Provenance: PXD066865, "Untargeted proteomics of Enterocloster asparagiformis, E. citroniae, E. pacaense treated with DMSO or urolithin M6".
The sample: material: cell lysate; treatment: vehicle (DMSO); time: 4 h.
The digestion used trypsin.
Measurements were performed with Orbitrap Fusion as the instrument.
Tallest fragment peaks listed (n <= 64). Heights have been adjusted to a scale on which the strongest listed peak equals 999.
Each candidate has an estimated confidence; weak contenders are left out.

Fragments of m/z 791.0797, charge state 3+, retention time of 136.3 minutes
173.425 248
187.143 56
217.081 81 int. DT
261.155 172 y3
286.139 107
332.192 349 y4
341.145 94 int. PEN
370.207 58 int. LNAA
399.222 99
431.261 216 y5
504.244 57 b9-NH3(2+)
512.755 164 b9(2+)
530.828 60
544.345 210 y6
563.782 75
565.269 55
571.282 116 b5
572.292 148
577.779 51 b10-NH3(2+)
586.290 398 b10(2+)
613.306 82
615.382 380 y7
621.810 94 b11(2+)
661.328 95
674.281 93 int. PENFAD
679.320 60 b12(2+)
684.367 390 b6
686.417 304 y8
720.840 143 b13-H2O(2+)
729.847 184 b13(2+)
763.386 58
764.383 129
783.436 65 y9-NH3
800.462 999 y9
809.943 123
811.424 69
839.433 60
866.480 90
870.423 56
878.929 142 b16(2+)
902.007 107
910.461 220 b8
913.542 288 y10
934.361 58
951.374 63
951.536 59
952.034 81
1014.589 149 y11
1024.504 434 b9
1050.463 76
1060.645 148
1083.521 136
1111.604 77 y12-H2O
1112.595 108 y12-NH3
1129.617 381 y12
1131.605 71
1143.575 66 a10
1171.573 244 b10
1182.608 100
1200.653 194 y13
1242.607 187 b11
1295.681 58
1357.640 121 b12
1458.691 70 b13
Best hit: ADLDRLPENFADTLNAALVAGGK [99%]
Modifications: none
Elemental formula: C103H167N29O35
Calculated monoisotopic mass: 2370.2179 Da
Precursor mass error: -0.3 ppm
Cleavages seen: 15 of 22
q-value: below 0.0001
Protein: Putative ATP synthase, subunit E (CLOSTASPAR_06222, C0DAB9)
Neutral mass: 2370.217 Da